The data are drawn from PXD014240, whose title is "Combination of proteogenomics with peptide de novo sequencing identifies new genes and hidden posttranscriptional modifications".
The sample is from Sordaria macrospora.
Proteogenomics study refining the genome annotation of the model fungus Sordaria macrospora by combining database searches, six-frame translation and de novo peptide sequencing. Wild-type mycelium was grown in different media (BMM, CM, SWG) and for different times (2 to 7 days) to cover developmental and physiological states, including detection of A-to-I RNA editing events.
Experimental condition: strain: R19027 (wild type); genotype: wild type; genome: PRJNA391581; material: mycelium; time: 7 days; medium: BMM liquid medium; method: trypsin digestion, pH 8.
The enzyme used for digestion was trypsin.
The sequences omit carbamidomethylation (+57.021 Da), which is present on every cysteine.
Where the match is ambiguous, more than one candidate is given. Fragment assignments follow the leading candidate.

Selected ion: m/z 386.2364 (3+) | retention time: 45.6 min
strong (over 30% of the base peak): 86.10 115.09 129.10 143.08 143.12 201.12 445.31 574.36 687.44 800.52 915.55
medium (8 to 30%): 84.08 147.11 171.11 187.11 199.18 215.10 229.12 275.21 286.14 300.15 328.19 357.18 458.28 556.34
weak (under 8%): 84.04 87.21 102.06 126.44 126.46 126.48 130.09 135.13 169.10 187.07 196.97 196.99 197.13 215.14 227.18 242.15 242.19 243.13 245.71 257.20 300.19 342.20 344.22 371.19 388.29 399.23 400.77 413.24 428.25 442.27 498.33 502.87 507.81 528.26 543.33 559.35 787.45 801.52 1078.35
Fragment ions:
- 147.11: y1 +K
- 275.21: y2 +K
- 388.29: y3 +L
- 445.31: y4 +G
- 574.36: y5 +E
- 687.44: y6 +L
- 344.22: y6^2
- 800.52: y7 +I
- 400.77: y7^2
- 915.55: y8 +D
- 458.28: y8^2
- 507.81: y9^2 +V
- 543.33: y10^2 +A
- 143.08: b2 +AA
- 242.15: b3 +V
- 357.18: b4 +D
- 129.10: y1-18
- 130.09: y1-17
- 257.20: y2-18
- 556.34: y5-18
- 115.09: a2
- 143.12: int(AV-28)
- 171.11: int(AV)
- 187.07: int(EG)
- 187.11: int(VD-28)
- 199.18: int(IL-28)
- 201.12: int(DI-28)
- 215.10: int(VD)
- 215.14: int(LE-28)
- 227.18: int(IL)
- 229.12: int(DI)
- 242.19: int(LK)
- 243.13: int(LE)
- 286.14: int(AVD)
- 300.15: int(LEG)
- 328.19: int(VDI)
- 342.20: int(DIL)
- 413.24: int(ILEG)
- 428.25: int(EGLK)
- 84.04: imm E-18
- 84.08: imm K-17
- 86.10: imm L/I
- 102.06: imm E
What it could be: {"AAVDILEGLKK": "high, 99%"}
PTMs: none
Elemental formula: C52H93N13O16
Calculated monoisotopic mass: 1155.6863 Da
Error: +0.9 ppm
Matched intensity: 94%
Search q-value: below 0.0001
Taxon: Sordaria macrospora
Neutral mass: 1155.687 Da
Order not fixed by the main ion series: none